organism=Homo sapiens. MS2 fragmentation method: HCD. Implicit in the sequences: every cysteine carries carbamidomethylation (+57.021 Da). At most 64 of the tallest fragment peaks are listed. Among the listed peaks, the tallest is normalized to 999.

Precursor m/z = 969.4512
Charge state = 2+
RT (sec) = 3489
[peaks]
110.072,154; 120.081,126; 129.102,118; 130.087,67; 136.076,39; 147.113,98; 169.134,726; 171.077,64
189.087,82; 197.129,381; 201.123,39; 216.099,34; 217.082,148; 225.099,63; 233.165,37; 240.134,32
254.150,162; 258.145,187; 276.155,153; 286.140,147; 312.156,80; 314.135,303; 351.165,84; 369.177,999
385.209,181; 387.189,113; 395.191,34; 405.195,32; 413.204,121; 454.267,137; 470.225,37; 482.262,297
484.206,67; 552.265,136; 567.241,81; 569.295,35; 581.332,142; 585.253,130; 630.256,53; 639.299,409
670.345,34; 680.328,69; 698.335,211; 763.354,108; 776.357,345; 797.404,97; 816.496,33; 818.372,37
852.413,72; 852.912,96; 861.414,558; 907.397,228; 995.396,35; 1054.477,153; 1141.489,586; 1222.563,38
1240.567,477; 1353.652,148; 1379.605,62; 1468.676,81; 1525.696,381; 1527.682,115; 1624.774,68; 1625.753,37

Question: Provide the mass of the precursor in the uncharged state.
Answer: Evaluating 2 × (m/z − 1.00728) gives 1936.888 Da.

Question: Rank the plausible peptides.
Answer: TDPVGDIVSFMHSFEEK
Posterior probability: 0.99
Also possible: none found

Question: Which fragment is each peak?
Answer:
147.11	y1
276.16	y2
405.20	y3
552.27	y4
639.30	y5
776.36	y6
907.40	y7
1141.49	y9
1240.57	y10
1353.65	y11
1468.68	y12
1525.70	y13
763.35	y13 2+
1624.77	y14
861.41	y15 2+
217.08	b2
314.14	b3
413.20	b4
470.23	b5
585.25	b6
698.34	b7
797.40	b8
129.10	y1-H2O
130.09	y1-NH3
258.15	y2-H2O
387.19	y3-H2O
1222.56	y10-H2O
852.41	y15-H2O 2+
395.19	b4-H2O
567.24	b6-H2O
680.33	b7-H2O
189.09	a2
286.14	a3
385.21	a4
670.35	a7
169.13	int. PV-CO
197.13	int. PV
225.10	int. HS
254.15	int. PVG
312.16	int. DPV
369.18	int. DPVG
482.26	int. PVGDI
581.33	int. PVGDIV
110.07	Imm-H
120.08	Imm-F
852.91	y15-H2O 2+ isotope